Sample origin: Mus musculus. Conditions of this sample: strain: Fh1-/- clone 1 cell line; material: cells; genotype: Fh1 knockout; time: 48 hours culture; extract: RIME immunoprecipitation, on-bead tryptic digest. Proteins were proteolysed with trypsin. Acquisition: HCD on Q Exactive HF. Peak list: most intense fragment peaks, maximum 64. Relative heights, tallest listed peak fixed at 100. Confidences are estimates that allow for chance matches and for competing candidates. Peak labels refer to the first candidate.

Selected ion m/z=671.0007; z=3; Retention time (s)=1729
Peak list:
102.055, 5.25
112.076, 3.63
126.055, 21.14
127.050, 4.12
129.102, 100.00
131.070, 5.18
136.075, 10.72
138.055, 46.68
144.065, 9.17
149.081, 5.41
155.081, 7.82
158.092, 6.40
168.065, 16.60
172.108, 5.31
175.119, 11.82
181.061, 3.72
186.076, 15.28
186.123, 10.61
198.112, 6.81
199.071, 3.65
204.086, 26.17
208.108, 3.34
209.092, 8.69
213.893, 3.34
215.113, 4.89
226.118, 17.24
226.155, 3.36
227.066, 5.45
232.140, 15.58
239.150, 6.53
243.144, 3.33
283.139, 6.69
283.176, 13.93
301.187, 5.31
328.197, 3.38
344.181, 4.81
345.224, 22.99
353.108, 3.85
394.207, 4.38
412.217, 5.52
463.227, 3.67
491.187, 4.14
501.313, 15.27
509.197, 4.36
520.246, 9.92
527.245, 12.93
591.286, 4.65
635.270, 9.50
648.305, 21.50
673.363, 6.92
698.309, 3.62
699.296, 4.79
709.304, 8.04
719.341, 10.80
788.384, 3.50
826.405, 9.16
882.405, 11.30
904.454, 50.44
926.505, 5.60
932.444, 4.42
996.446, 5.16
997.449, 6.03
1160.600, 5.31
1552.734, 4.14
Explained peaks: 175.119 y(1) +R, 463.227 y(5), 520.246 y(6) +G, 591.286 y(7) +A, 648.305 y(8) +G, 719.341 y(9) +A, 882.405 y(10) +Y, 1552.734 y(18), 926.505 b(10), 1160.600 b(12) +YA, 158.092 y(1)-NH3, 239.150 b(2)-NH3, 138.055 HexNAc fragment, 144.065 HexNAc fragment, 168.065 HexNAc-2H2O, 186.076 HexNAc-H2O, 204.086 HexNAc, 904.454 Y0^2+, 136.075 Y immonium
Candidate peptides: {"VRPASSAASVYAGAGGSGSR + O-linked sugar of composition HexNAc1 (+203.079 Da) (site open)": "90%"}
Measured neutral mass: 2009.980 Da